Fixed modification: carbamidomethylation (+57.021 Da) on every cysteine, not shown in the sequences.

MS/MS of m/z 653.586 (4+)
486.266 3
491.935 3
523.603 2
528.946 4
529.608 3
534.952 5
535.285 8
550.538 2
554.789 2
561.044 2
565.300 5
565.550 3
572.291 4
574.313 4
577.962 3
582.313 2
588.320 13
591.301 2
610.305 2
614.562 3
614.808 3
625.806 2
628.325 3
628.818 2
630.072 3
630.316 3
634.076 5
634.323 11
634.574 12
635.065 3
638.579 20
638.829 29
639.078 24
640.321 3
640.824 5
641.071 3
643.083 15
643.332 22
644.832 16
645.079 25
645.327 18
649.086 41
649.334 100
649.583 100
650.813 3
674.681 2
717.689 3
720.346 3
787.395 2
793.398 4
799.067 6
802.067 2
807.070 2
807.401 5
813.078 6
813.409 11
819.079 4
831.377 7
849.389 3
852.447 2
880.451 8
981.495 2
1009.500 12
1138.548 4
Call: (pyro)-QLELRQEEERRRREEEMRR, probability 90%
Modifications: cyclisation to pyroglutamate on the N-terminus; Share of listed intensity explained: 59%; Source protein: Non-POU domain-containing octamer-binding protein (NONO, Q15233); Measured neutral mass: 2610.315 Da; Order taken from the database: Q1-E3, L4-E7, E16-R18
Ions assigned: {"649.583": "parent-NH3(4+) 13C", "649.334": "parent-NH3(4+)", "649.086": "parent-H2O(4+)", "638.829": "b10-H2O(2+)", "588.320": "b13(3+)", "1009.500": "b8", "813.409": "b18(3+) 13C", "880.451": "b7", "535.285": "y11(3+) 13C", "831.377": "y6-H2O", "813.078": "b18(3+)", "534.952": "y11(3+)", "565.300": "y16(4+)", "572.291": "y8-H2O(2+)", "1138.548": "b9", "793.398": "y11-NH3(2+)", "849.389": "y6", "491.935": "y10(3+)", "565.550": "y16(4+) 13C", "577.962": "y12(3+)", "720.346": "y5", "591.301": "y4", "981.495": "a8"}

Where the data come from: The biological material was derived from Homo sapiens. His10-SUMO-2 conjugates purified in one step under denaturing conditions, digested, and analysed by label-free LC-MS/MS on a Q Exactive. Experimental condition: strain: U2OS; treatment: hydroxyurea; time: 24 h; extract: His10-SUMO-2 conjugate purification (denaturing). Protein digestion was performed with trypsin. The spectra were recorded with HCD fragmentation.